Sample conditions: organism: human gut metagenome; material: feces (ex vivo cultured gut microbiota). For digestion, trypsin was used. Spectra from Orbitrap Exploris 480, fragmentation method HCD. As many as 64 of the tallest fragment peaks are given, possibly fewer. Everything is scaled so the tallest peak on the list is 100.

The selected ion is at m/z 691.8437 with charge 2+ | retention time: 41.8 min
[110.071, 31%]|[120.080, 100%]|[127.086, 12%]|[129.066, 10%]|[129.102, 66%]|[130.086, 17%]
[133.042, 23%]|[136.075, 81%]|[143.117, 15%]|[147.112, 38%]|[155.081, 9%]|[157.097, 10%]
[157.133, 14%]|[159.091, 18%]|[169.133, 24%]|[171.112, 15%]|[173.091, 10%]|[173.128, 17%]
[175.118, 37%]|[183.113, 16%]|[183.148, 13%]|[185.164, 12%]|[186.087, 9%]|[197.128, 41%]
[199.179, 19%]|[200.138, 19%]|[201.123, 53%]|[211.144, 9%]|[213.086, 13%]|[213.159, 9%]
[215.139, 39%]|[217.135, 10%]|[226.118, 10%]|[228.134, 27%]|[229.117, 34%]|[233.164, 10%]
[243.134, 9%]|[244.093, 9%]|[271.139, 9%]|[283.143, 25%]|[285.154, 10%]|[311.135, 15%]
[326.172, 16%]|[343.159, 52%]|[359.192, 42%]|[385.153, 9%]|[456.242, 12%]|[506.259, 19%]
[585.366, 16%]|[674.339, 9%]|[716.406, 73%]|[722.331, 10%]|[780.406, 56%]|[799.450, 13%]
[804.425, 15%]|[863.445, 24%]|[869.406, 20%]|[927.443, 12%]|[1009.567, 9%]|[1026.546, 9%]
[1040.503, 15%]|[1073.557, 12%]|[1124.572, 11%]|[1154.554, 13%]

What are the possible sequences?
DINLM[Oxidation]PFTIM[Oxidation]R 98%

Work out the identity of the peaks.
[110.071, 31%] [n/a]|[120.080, 100%] [immonium F]|[127.086, 12%] [n/a]|[129.066, 10%] [n/a]|[129.102, 66%] [n/a]|[130.086, 17%] [n/a]
[133.042, 23%] [n/a]|[136.075, 81%] [n/a]|[143.117, 15%] [n/a]|[147.112, 38%] [n/a]|[155.081, 9%] [n/a]|[157.097, 10%] [n/a]
[157.133, 14%] [n/a]|[159.091, 18%] [n/a]|[169.133, 24%] [n/a]|[171.112, 15%] [n/a]|[173.091, 10%] [n/a]|[173.128, 17%] [n/a]
[175.118, 37%] [y1]|[183.113, 16%] [n/a]|[183.148, 13%] [n/a]|[185.164, 12%] [n/a]|[186.087, 9%] [n/a]|[197.128, 41%] [n/a]
[199.179, 19%] [n/a]|[200.138, 19%] [n/a]|[201.123, 53%] [a2]|[211.144, 9%] [n/a]|[213.086, 13%] [n/a]|[213.159, 9%] [n/a]
[215.139, 39%] [n/a]|[217.135, 10%] [n/a]|[226.118, 10%] [n/a]|[228.134, 27%] [n/a]|[229.117, 34%] [b2]|[233.164, 10%] [n/a]
[243.134, 9%] [n/a]|[244.093, 9%] [n/a]|[271.139, 9%] [n/a]|[283.143, 25%] [n/a]|[285.154, 10%] [n/a]|[311.135, 15%] [n/a]
[326.172, 16%] [n/a]|[343.159, 52%] [b3]|[359.192, 42%] [n/a]|[385.153, 9%] [n/a]|[456.242, 12%] [b4]|[506.259, 19%] [n/a]
[585.366, 16%] [n/a]|[674.339, 9%] [n/a]|[716.406, 73%] [y6-CH4SO]|[722.331, 10%] [n/a]|[780.406, 56%] [y6]|[799.450, 13%] [n/a]
[804.425, 15%] [n/a]|[863.445, 24%] [y7-CH4SO]|[869.406, 20%] [n/a]|[927.443, 12%] [y7]|[1009.567, 9%] [n/a]|[1026.546, 9%] [n/a]
[1040.503, 15%] [n/a]|[1073.557, 12%] [n/a]|[1124.572, 11%] [n/a]|[1154.554, 13%] [y9]